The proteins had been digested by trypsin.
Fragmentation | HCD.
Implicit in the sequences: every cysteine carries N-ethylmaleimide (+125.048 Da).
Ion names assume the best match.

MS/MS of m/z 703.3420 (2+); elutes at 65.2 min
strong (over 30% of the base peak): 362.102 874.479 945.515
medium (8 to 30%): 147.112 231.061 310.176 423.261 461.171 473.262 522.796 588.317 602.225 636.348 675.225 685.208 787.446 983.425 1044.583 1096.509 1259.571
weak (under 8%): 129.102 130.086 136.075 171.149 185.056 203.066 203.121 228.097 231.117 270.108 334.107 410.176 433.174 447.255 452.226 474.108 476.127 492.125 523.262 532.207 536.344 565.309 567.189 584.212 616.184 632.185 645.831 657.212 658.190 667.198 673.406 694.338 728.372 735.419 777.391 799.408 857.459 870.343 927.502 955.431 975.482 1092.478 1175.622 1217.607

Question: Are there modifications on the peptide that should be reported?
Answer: No, none.

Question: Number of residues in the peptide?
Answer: The peptide has 12 residues.

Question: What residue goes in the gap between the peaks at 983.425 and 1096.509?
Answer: Delta = 113.084; match: leucine or isoleucine (L/I) (residue mass 113.084).

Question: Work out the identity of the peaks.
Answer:
m/z 147.11: y(1) +K
m/z 310.18: y(2) +Y
m/z 423.26: y(3) +L
m/z 536.34: y(4) +L
m/z 673.41: y(5) +H
m/z 787.45: y(6) +N
m/z 874.48: y(7) +S
m/z 945.52: y(8) +A
m/z 473.26: y(8)^2+
m/z 1044.58: y(9) +V
m/z 522.80: y(9)^2+
m/z 1175.62: y(10) +M
m/z 588.32: y(10)^2+
m/z 645.83: y(11)^2+ +D
m/z 231.06: b(2) +DD
m/z 362.10: b(3) +M
m/z 461.17: b(4) +V
m/z 532.21: b(5) +A
m/z 870.34: b(8) +SNH
m/z 983.43: b(9) +L
m/z 1096.51: b(10) +L
m/z 1259.57: b(11) +Y
m/z 129.10: y(1)-18
m/z 130.09: y(1)-17
m/z 857.46: y(7)-17
m/z 927.50: y(8)-18
m/z 203.07: a(2)
m/z 334.11: a(3)
m/z 433.17: a(4)
m/z 955.43: a(9)
m/z 694.34: p-18^2+
m/z 203.12: internal-MV-28
m/z 231.12: internal-MV
m/z 410.18: internal-ASNH
m/z 452.23: internal-SNHL
m/z 136.08: Imm-Y

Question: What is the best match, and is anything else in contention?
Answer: {"DDMVASNHLLYK": "99%"}

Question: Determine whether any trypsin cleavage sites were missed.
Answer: No site was missed.

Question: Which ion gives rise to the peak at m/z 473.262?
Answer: m/z 473.262 is identified as y(8)^2+, representing the last 8 residues (ASNHLLYK), charge 2+.

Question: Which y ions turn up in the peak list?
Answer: y1, y2, y3, y4, y5, y6, y7, y8, y9, y10 and y11.